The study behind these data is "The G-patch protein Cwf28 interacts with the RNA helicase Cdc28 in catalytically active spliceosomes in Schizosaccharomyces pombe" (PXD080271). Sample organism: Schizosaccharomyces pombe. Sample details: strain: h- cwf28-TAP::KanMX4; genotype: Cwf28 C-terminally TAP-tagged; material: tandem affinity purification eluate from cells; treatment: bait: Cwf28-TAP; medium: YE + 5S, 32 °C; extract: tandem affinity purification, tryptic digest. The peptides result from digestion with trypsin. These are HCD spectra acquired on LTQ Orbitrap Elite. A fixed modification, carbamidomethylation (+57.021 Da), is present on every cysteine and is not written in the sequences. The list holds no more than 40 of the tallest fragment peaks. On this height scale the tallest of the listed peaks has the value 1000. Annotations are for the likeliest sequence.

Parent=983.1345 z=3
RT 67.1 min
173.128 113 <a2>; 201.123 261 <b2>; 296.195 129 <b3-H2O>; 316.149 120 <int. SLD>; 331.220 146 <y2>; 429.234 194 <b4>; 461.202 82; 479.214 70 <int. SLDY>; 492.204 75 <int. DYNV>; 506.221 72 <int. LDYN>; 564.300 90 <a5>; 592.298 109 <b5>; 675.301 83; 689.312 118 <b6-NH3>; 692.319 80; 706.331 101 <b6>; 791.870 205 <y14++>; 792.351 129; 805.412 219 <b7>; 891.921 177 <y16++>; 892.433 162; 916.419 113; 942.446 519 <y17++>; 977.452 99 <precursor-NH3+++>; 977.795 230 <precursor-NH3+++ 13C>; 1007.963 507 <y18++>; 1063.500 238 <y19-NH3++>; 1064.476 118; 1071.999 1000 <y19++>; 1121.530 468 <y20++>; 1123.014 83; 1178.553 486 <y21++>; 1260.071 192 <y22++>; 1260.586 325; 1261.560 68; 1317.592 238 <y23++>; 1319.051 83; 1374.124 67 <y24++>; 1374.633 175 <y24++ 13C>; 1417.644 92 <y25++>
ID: LSLDYNVQMTSINATSDMLFAADDRR (probable)
Mods: none; Precursor error: -1.2 ppm; Explained intensity: 83%; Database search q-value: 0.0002; Protein match: Elongator complex protein 1 (elp1, O59704); Position in protein: 416-441; Taxon: Schizosaccharomyces pombe; Order not shown by the fragments: S11-I12, N13-D24